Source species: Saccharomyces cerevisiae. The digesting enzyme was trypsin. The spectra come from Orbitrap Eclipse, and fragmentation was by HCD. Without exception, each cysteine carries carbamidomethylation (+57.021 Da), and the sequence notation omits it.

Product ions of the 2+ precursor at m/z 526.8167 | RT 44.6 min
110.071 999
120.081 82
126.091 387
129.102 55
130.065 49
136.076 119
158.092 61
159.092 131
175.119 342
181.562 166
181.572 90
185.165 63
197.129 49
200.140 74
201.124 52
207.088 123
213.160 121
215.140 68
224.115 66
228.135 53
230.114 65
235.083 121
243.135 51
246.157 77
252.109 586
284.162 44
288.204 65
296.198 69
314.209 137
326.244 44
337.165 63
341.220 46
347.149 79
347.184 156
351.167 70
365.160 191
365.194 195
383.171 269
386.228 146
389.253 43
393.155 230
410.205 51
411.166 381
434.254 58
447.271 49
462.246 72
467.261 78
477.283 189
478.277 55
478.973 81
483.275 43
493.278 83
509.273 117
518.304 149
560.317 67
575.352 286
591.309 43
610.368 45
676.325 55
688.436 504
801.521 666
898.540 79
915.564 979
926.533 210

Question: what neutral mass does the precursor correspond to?
The calculation (m/z − 1.00728) × 2 returns 1051.619 Da.

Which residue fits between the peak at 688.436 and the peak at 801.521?
Taking the difference yields 113.085, in agreement with leucine or isoleucine (L/I), residue mass 113.084.

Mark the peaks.
175.119 y1, 389.253 y3, 575.352 y5, 688.436 y6, 801.521 y7, 915.564 y8, 252.109 b2, 365.194 b3, 478.277 b4, 158.092 y1-17, 898.540 y8-17, 235.083 b2-17, 347.184 b3-18, 224.115 a2, 518.304 prec-17^2, 185.165 int VL-28, 197.129 int LT-18, 200.140 int NI-28, 201.124 int IS, 213.160 int VL, 215.140 int LT, 228.135 int NI, 296.198 int IIS-18, 314.209 int IIS, 341.220 int NII, 110.071 immonium H

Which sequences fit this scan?
HNIISVLTR
Estimated probability: 99%
Next best: none in contention

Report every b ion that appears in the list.
b2, b3 and b4.

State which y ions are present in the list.
y1, y3, y5, y6, y7 and y8.